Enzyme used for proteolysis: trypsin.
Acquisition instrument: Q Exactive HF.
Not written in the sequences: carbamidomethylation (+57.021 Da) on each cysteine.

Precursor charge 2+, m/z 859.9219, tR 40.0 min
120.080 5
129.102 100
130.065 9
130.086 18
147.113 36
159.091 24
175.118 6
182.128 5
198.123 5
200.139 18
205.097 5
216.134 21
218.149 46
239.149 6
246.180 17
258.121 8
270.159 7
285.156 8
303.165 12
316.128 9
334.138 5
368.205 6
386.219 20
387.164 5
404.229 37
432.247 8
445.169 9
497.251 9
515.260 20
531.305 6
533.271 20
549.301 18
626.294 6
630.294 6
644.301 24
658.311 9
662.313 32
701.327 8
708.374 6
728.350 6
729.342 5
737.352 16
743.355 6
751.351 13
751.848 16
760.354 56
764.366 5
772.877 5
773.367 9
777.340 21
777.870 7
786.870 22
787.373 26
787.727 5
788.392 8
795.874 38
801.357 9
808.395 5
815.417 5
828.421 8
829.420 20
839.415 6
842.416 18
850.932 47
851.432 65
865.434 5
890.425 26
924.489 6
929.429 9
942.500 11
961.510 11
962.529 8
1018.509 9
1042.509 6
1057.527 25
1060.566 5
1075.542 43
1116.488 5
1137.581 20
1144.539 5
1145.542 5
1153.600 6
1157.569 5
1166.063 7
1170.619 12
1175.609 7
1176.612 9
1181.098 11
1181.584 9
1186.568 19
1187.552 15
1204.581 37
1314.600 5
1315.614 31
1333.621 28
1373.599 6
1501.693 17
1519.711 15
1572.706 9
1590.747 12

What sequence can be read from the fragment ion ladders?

The 2+ precursor ion, m/z 859.9219, has neutral mass 1717.829 Da.

y ions: C-terminus first, starting mass water plus a proton (19.018):
y1 147.113: +128.095 = K
y2 218.149: +71.036 = A
y3 404.229: +186.080 = W
y4 533.271: +129.042 = E
y5 662.313: +129.042 = E
y6 777.340: +115.027 = D
y7 890.425: +113.085 = L/I
y8 1018.509: +128.084 = K
y9 1075.542: +57.033 = G
y10 1204.581: +129.039 = E
y11 1333.621: +129.040 = E
y12 1519.711: +186.090 = W
y13 1590.747: +71.036 = A
What remains between the final y ion and the whole peptide (MH+)? 128.09 = K

b ladder from the N-terminus, baseline proton = 1.007:
b2 200.139: +199.132 = a gap that fits A + K (order open)
b3 386.219: +186.080 = W
b4 515.260: +129.041 = E
b5 644.301: +129.041 = E
b6 701.327: +57.026 = G
b7 829.420: +128.093 = K
b8 942.500: +113.080 = L/I
b9 1057.527: +115.027 = D
b10 1186.568: +129.041 = E
b11 1315.614: +129.046 = E
b12 1501.693: +186.079 = W
Taking water and the last b ion from MH+ leaves 199.13 = a gap that fits A + K (order open)

This spectrum was matched to KAWEEGKIDEEWAK, which has a computed mass of 1717.831 Da. The mass differences alone cannot distinguish L from I.

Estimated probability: 99%
Interpreted peaks:
- y_1-H2O, 129.10
- y_1-NH3, 130.09
- y_1, 147.11
- imm. W, 159.09
- b_2-H2O, 182.13
- b_2, 200.14
- y_2, 218.15
- internal AW, 258.12
- internal WE, 316.13
- b_3-H2O, 368.21
- b_3, 386.22
- internal AWE, 387.16
- y_3, 404.23
- internal WEE, 445.17
- b_4-H2O, 497.25
- b_4, 515.26
- y_4, 533.27
- b_5-H2O, 626.29
- b_5, 644.30
- b_11^2, 658.31
- y_5, 662.31
- b_6, 701.33
- b_12^2, 751.35
- y_12-NH3^2, 751.85
- y_12^2, 760.35
- y_6, 777.34
- b_13-H2O^2, 777.87
- b_13^2, 786.87
- b_13^2 isotope, 787.37
- y_13^2, 795.87
- b_7, 829.42
- y_7, 890.43
- b_8-H2O, 924.49
- b_8, 942.50
- y_8, 1018.51
- b_9, 1057.53
- y_9, 1075.54
- b_10, 1186.57
- y_10-NH3, 1187.55
- y_10, 1204.58
- b_11, 1315.61
- y_11, 1333.62
- b_12, 1501.69
- y_12, 1519.71
- y_13, 1590.75